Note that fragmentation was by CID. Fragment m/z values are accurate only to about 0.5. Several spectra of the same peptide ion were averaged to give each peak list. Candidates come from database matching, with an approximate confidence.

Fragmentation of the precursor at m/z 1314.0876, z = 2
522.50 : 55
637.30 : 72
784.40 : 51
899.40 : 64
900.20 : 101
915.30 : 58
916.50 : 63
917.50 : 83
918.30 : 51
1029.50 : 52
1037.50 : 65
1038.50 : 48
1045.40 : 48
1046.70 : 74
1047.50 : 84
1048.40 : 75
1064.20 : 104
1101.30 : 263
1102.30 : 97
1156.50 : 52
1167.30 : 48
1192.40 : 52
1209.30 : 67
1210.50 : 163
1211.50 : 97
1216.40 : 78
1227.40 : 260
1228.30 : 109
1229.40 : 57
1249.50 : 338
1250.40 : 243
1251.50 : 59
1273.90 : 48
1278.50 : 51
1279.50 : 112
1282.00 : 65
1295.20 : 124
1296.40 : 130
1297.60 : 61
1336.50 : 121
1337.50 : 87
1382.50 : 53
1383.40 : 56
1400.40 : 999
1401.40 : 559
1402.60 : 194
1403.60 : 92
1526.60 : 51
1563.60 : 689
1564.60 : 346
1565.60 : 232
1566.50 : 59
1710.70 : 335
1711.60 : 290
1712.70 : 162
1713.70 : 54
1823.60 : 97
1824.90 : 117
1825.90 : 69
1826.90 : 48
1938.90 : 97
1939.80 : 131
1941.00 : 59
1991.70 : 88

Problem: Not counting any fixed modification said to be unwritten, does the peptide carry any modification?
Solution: Yes, oxidation on M21.

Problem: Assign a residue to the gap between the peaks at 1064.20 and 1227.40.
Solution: Delta = 163.20; match: tyrosine (Y) (residue mass 163.06).

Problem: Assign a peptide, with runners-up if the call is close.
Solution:
* VGNLFSADLFYSPDGEMFDVM[Oxidation]EK - 0.98

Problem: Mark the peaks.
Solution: {"y12": 1400.40, "y13": 1563.60, "y12 isotope": 1401.40, "y13 isotope": 1564.60, "y14": 1710.70, "y14 isotope": 1711.60, "y9": 1101.30, "b11": 1227.40, "b11-NH3": 1210.50, "y16 isotope": 1939.80, "b12-H2O or y11-NH3": 1296.40, "b11 isotope": 1228.30, "b10": 1064.20, "b9-NH3": 900.20, "y15": 1823.60, "y9 isotope": 1102.30, "b11-NH3 isotope": 1211.50, "y16": 1938.90, "y17-H2O": 1991.70, "b10-NH3": 1047.50, "b9": 917.50, "y10": 1216.40, "y5": 637.30, "b11-H2O": 1209.30, "b9-H2O": 899.40, "y7": 915.30, "y12-H2O": 1382.50, "b14": 1526.60, "y6": 784.40}

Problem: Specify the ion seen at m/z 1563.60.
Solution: The annotation at m/z 1563.60 is y13, which stands for the last 13 residues (YSPDGEMFDVMEK), charge 1+.